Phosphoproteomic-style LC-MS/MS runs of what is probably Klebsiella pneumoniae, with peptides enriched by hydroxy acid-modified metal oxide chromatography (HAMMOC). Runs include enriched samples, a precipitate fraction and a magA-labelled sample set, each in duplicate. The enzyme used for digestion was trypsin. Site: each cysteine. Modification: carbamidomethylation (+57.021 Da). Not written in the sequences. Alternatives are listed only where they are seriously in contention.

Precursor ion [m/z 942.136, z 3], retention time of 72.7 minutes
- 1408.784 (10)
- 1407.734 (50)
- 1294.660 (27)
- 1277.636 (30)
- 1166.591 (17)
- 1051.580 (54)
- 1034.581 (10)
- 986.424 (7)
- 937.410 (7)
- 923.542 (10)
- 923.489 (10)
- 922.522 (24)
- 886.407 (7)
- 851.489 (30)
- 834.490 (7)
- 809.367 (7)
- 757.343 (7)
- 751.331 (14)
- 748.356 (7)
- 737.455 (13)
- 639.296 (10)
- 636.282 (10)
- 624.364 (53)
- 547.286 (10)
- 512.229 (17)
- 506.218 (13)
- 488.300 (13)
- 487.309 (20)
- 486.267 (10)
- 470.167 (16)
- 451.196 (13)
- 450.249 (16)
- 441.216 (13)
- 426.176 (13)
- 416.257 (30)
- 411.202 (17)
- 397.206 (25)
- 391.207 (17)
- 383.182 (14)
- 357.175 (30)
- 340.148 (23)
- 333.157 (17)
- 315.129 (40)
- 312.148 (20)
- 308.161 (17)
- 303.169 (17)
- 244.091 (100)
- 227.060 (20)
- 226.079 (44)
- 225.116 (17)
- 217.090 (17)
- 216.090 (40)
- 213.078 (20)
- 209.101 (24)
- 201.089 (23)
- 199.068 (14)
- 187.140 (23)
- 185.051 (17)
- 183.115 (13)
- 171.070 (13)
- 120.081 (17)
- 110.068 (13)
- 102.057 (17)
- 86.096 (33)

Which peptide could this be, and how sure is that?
{"NELNEAAETLANFLQDEANIHAIQR": 0.99}

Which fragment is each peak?
y2 = 303.169, y3 = 416.257, y4 = 487.309, y5 = 624.364, y6 = 737.455, y7 = 851.489, y8 = 922.522, y9 = 1051.580, y10 = 1166.591, y11 = 1294.660, y12 = 1407.734, b2 = 244.091, b3 = 357.175, y7-NH3 = 834.490, y11-NH3 = 1277.636, y11-NH3^2 = 639.296, b2-H2O = 226.079, b2-NH3 = 227.060, b3-NH3 = 340.148, a2 = 216.090, int. EA = 201.089, int. HA = 209.101, int. NEA = 315.129, int. ANF = 333.157, int. HAIQ = 450.249, immonium L/I = 86.096, immonium E = 102.057, immonium F = 120.081

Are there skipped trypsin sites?
No, none.

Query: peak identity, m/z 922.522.
At m/z 922.522 the ion is y8, which denotes the last 8 residues (ANIHAIQR), charge 1+.

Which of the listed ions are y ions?
y2, y3, y4, y5, y6, y7, y8, y9, y10, y11 and y12.